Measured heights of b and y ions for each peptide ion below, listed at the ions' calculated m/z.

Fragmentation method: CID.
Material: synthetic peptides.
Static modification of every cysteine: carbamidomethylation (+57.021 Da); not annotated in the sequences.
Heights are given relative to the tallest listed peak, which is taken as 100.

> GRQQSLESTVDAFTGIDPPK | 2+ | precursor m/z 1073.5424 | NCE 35
341.218 / 33 <y(3)>
342.188 / 3 <b(3)>
626.351 / 2 <y(6)>
670.363 / 2 <b(6)>
674.343 / 1 <y(13)^2>
727.398 / 2 <y(7)>
795.406 / 1 <y(15)^2>
799.406 / 6 <b(7)>
838.923 / 5 <y(16)^2>
874.467 / 2 <y(8)>
886.438 / 3 <b(8)>
945.504 / 16 <y(9)>
951.963 / 2 <b(18)^2>
966.981 / 3 <y(18)^2>
987.485 / 2 <b(9)>
1000.490 / 4 <b(19)^2>
1045.032 / 4 <y(19)^2>
1060.531 / 3 <y(10)>
1086.554 / 1 <b(10)>
1159.599 / 1 <y(11)>
1201.581 / 27 <b(11)>
1260.647 / 1 <y(12)>
1272.618 / 2 <b(12)>
1347.679 / 3 <y(13)>
1419.686 / 4 <b(13)>
1476.722 / 1 <y(14)>
1520.734 / 2 <b(14)>
1690.839 / 5 <b(16)>
1805.866 / 100 <b(17)>

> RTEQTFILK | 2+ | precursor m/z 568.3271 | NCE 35
258.156 / 1 <b(2)>
260.197 / 26 <y(2)>
260.678 / 2 <y(4)^2>
308.656 / 2 <b(5)^2>
373.281 / 18 <y(3)>
382.190 / 4 <b(6)^2>
387.199 / 8 <b(3)>
438.732 / 3 <b(7)^2>
515.257 / 5 <b(4)>
520.349 / 4 <y(4)>
616.305 / 12 <b(5)>
621.397 / 2 <y(5)>
749.456 / 5 <y(6)>
763.373 / 48 <b(6)>
876.457 / 100 <b(7)>
878.498 / 2 <y(7)>
979.546 / 3 <y(8)>
989.541 / 66 <b(8)>

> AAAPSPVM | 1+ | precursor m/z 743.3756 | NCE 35
346.180 / 23 <y(3)>
398.203 / 4 <b(5)>
433.212 / 2 <y(4)>
530.264 / 100 <y(5)>
594.325 / 42 <b(7)>
601.301 / 27 <y(6)>

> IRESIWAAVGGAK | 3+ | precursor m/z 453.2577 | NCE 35
147.113 / 3 <y(1)>
200.121 / 2 <b(3)^2>
216.134 / 3 <y(5)^2>
218.150 / 1 <y(2)>
243.637 / 3 <b(4)^2>
251.653 / 7 <y(6)^2>
270.192 / 2 <b(2)>
275.171 / 8 <y(3)>
287.171 / 24 <y(7)^2>
300.179 / 10 <b(5)^2>
332.193 / 39 <y(4)>
380.211 / 100 <y(8)^2>
393.219 / 63 <b(6)^2>
399.235 / 5 <b(3)>
428.737 / 67 <b(7)^2>
431.261 / 50 <y(5)>
436.753 / 9 <y(9)^2>
464.256 / 34 <b(8)^2>
480.269 / 2 <y(10)^2>
486.267 / 7 <b(4)>
502.298 / 80 <y(6)>
513.790 / 31 <b(9)^2>
542.301 / 10 <b(10)^2>
544.790 / 2 <y(11)^2>
570.812 / 3 <b(11)^2>
573.336 / 66 <y(7)>
599.351 / 67 <b(5)>
606.330 / 12 <b(12)^2>
622.841 / 5 <y(12)^2>
759.415 / 17 <y(8)>
785.430 / 14 <b(6)>
856.468 / 5 <b(7)>
927.505 / 4 <b(8)>

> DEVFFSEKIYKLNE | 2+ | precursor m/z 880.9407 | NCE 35
262.103 / 6 <y(2)>
344.145 / 51 <b(3)>
375.187 / 15 <y(3)>
491.214 / 30 <b(4)>
503.282 / 49 <y(4)>
518.787 / 6 <y(8)^2>
562.303 / 3 <y(9)^2>
635.838 / 27 <y(10)^2>
638.282 / 20 <b(5)>
666.346 / 67 <y(5)>
693.851 / 3 <b(11)^2>
709.372 / 80 <y(11)^2>
725.314 / 10 <b(6)>
750.393 / 100 <b(12)^2>
758.906 / 74 <y(12)^2>
779.430 / 43 <y(6)>
807.414 / 80 <b(13)^2>
823.427 / 57 <y(13)^2>
854.357 / 17 <b(7)>
907.525 / 47 <y(7)>
982.452 / 13 <b(8)>
1036.567 / 23 <y(8)>
1095.536 / 82 <b(9)>
1123.599 / 84 <y(9)>
1258.599 / 80 <b(10)>
1270.668 / 55 <y(10)>
1386.694 / 42 <b(11)>
1417.736 / 26 <y(11)>
1499.778 / 25 <b(12)>
1516.805 / 2 <y(12)>

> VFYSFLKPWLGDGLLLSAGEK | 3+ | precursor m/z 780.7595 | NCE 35
247.144 / 5 <b(2)>
276.155 / 2 <y(2)>
333.177 / 10 <y(3)>
404.214 / 22 <y(4)>
410.207 / 3 <b(3)>
491.246 / 67 <y(5)>
491.773 / 17 <b(8)^2>
497.239 / 3 <b(4)>
530.288 / 4 <y(11)^2>
586.830 / 6 <y(12)^2>
604.330 / 91 <y(6)>
641.355 / 7 <b(10)^2>
644.308 / 9 <b(5)>
717.414 / 82 <y(7)>
727.379 / 13 <b(12)^2>
728.396 / 31 <y(14)^2>
755.890 / 29 <b(13)^2>
757.392 / 33 <b(6)>
792.443 / 29 <y(15)^2>
812.432 / 42 <b(14)^2>
830.498 / 10 <y(8)>
848.985 / 53 <y(16)^2>
868.974 / 57 <b(15)^2>
885.487 / 20 <b(7)>
887.520 / 19 <y(9)>
922.519 / 23 <y(17)^2>
925.516 / 45 <b(16)^2>
966.035 / 26 <y(18)^2>
969.032 / 28 <b(17)^2>
1002.547 / 9 <y(10)>
1004.551 / 2 <b(18)^2>
1033.062 / 9 <b(19)^2>
1047.567 / 100 <y(19)^2>
1059.568 / 24 <y(11)>
1097.583 / 20 <b(20)^2>
1121.101 / 4 <y(20)^2>
1168.619 / 6 <b(9)>
1172.652 / 1 <y(12)>
1281.703 / 7 <b(10)>
1338.724 / 1 <b(11)>
1453.751 / 2 <b(12)>
1455.784 / 2 <y(14)>
1510.773 / 3 <b(13)>

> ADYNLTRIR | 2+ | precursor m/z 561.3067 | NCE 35
175.119 / 1 <y(1)>
468.275 / 100 <y(7)^2>
525.788 / 1 <y(8)^2>
834.410 / 1 <b(7)>
947.495 / 3 <b(8)>

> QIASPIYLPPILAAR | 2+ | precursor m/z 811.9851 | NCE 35
242.150 / 1 <b(2)>
313.187 / 3 <b(3)>
400.219 / 8 <b(4)>
430.277 / 2 <y(4)>
610.356 / 5 <b(6)>
612.379 / 13 <y(11)^2>
640.414 / 1 <y(6)>
655.895 / 5 <y(12)^2>
737.467 / 100 <y(7)>
773.419 / 9 <b(7)>
850.551 / 22 <y(8)>
886.503 / 33 <b(8)>
1013.614 / 29 <y(9)>
1126.698 / 3 <y(10)>
1193.693 / 2 <b(11)>
1223.751 / 55 <y(11)>
1306.777 / 1 <b(12)>
1310.783 / 11 <y(12)>
1381.820 / 12 <y(13)>

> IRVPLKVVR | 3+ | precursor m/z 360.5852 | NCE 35
175.119 / 19 <y(1)>
185.134 / 1 <b(3)^2>
187.132 / 6 <y(3)^2>
233.660 / 11 <b(4)^2>
251.179 / 13 <y(4)^2>
270.192 / 7 <b(2)>
274.187 / 39 <y(2)>
290.202 / 2 <b(5)^2>
354.250 / 5 <b(6)^2>
369.261 / 24 <b(3)>
373.256 / 100 <y(3)>
403.784 / 20 <b(7)^2>
405.782 / 4 <y(7)^2>
453.318 / 3 <b(8)^2>
466.314 / 3 <b(4)>
483.832 / 4 <y(8)^2>
501.351 / 34 <y(4)>
579.398 / 67 <b(5)>
614.435 / 2 <y(5)>
707.493 / 6 <b(6)>

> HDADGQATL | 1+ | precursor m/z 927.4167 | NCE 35
324.130 / 7 <b(3)>
439.157 / 37 <b(4)>
489.267 / 1 <y(5)>
496.179 / 8 <b(5)>
604.294 / 2 <y(6)>
624.237 / 63 <b(6)>
675.331 / 13 <y(7)>
695.274 / 100 <b(7)>
790.358 / 4 <y(8)>
796.322 / 72 <b(8)>

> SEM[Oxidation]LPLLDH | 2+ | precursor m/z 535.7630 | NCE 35
217.082 / 13 <b(2)>
271.104 / 6 <y(2)>
364.117 / 28 <b(3)>
384.188 / 6 <y(3)>
427.726 / 38 <y(7)^2>
477.201 / 32 <b(4)>
492.247 / 6 <y(8)^2>
497.272 / 8 <y(4)>
574.254 / 2 <b(5)>
594.325 / 100 <y(5)>
687.338 / 3 <b(6)>
707.409 / 33 <y(6)>
800.422 / 5 <b(7)>
854.444 / 37 <y(7)>
915.449 / 2 <b(8)>

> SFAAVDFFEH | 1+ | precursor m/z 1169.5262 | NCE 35
377.182 / 6 <b(4)>
432.188 / 29 <y(3)>
476.250 / 10 <b(5)>
579.256 / 92 <y(4)>
591.277 / 20 <b(6)>
694.283 / 100 <y(5)>
738.346 / 23 <b(7)>
793.352 / 38 <y(6)>
864.389 / 54 <y(7)>
885.414 / 52 <b(8)>
935.426 / 42 <y(8)>
1014.457 / 93 <b(9)>
1082.494 / 12 <y(9)>

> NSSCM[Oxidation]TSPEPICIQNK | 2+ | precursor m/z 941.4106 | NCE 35
389.214 / 7 <y(3)>
502.298 / 9 <y(4)>
596.180 / 3 <b(5)>
643.824 / 2 <y(11)^2>
662.329 / 46 <y(5)>
697.228 / 5 <b(6)>
775.413 / 2 <y(6)>
784.260 / 11 <b(7)>
797.357 / 13 <y(13)^2>
840.873 / 14 <y(14)^2>
872.466 / 81 <y(7)>
884.389 / 6 <y(15)^2>
1001.508 / 4 <y(8)>
1010.355 / 23 <b(9)>
1098.561 / 100 <y(9)>
1185.593 / 43 <y(10)>
1220.492 / 26 <b(11)>
1286.641 / 17 <y(11)>
1380.523 / 8 <b(12)>
1433.676 / 9 <y(12)>
1493.607 / 14 <b(13)>
1593.707 / 2 <y(13)>
1621.666 / 6 <b(14)>
1735.708 / 3 <b(15)>

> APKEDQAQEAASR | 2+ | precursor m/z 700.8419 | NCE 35
262.151 / 3 <y(2)>
297.192 / 4 <b(3)>
333.188 / 3 <y(3)>
404.225 / 10 <y(4)>
426.235 / 6 <b(4)>
533.268 / 8 <y(5)>
541.262 / 12 <b(5)>
616.797 / 100 <y(11)^2>
661.326 / 11 <y(6)>
665.323 / 42 <y(12)^2>
669.320 / 5 <b(6)>
732.363 / 14 <y(7)>
740.357 / 5 <b(7)>
860.422 / 22 <y(8)>
868.416 / 4 <b(8)>
975.449 / 27 <y(9)>
997.458 / 5 <b(9)>
1068.496 / 3 <b(10)>
1104.492 / 27 <y(10)>
1139.533 / 3 <b(11)>
1226.565 / 2 <b(12)>
1232.587 / 7 <y(11)>